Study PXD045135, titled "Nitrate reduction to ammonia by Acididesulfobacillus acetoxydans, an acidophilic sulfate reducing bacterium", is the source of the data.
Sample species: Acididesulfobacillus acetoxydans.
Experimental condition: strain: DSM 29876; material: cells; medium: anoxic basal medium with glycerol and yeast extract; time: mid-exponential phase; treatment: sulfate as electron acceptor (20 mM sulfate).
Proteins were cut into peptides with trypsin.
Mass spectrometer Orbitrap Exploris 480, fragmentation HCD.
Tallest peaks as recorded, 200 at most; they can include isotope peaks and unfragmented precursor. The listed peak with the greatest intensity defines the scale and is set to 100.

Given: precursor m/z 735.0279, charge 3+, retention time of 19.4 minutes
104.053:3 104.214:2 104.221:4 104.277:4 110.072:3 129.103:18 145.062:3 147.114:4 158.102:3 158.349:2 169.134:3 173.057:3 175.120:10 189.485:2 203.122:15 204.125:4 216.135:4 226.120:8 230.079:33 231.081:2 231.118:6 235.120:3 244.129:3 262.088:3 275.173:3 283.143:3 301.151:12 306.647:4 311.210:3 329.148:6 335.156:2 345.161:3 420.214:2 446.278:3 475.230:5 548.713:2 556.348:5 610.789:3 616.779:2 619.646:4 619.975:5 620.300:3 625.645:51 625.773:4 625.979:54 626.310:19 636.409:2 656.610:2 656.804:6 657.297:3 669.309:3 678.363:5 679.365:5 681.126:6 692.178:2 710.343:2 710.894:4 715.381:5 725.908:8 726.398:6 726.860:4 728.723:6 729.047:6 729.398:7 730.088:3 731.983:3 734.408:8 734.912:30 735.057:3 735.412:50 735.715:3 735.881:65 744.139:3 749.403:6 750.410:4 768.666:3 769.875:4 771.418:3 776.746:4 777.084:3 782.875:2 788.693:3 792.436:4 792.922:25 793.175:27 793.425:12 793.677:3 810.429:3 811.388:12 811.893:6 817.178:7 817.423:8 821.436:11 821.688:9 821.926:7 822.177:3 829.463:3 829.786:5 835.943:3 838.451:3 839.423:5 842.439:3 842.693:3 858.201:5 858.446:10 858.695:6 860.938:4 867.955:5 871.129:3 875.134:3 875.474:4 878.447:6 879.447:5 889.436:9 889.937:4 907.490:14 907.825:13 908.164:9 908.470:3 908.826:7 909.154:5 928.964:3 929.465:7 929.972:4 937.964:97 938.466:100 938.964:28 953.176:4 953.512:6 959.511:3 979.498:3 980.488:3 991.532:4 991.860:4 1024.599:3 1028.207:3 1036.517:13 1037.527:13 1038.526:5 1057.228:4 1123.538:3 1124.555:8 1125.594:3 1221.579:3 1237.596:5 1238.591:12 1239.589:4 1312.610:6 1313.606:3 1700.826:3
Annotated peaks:
ion	m/z
y1 +R	175.120
y5	475.230
y6^2+ +H	306.647
y7 +G	669.309
y7^2+	335.156
y9 +GL	839.423
y9^2+	420.214
y15^2+	782.875
y16^2+ +G	811.388
y17^2+ +V	860.938
y18^2+ +G	889.436
y19^2+ +P	937.964
b2 +DG	173.057
b3 +G	230.079
b4 +V	329.148
y19-H2O^2+	928.964
a2	145.062
a4	301.151
imm H	110.072
b3 isotope	231.081
y16^2+ isotope	811.893
y18^2+ isotope	889.937
y19^2+ isotope	938.466
y19^2+ 2nd isotope	938.964
Top hit: DGGVPGVGLRPDEDGLGHGGADR (prob. 99%)
Modified residues: none | Calculated monoisotopic mass: 2202.0414 Da | Precursor error: +9.3 ppm | Bonds covered: 12 of 22 | Stretches of unproven order: D1-G2, L9-D14, G15-L16, G19-D22
Further peaks fit a co-eluting peptide: MVNSGTEATMSALR [z=2] - b2 231.118, b3 345.161, y4 446.278, y6 678.363, y7 749.403, y8 878.447, y9 979.498, y10 1036.517, y12 1237.596